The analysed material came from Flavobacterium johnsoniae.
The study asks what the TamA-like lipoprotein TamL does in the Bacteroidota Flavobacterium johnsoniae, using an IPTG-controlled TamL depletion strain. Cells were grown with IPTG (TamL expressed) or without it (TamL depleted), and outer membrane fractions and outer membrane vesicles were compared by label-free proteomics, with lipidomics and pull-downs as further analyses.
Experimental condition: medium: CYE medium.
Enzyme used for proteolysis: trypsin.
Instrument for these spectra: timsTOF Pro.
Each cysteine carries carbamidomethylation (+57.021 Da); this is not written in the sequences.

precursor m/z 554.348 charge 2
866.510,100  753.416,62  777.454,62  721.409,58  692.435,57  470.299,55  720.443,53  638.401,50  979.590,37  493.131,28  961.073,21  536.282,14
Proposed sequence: KLLDHLGIAK (99%)
Modifications: none
Molecular formula: C51H90N14O13
Matched intensity: 70%
Precursor neutral mass: 1106.681 Da
Order not shown by the fragments: H5-L6, I8-K10
Peak labels:
866.510,100[y8]  753.416,62[y7]  777.454,62[b7]  721.409,58[n/a]  692.435,57[n/a]  470.299,55[b4]  720.443,53[b6]  638.401,50[y6]  979.590,37[y9]  493.131,28[n/a]  961.073,21[n/a]  536.282,14[n/a]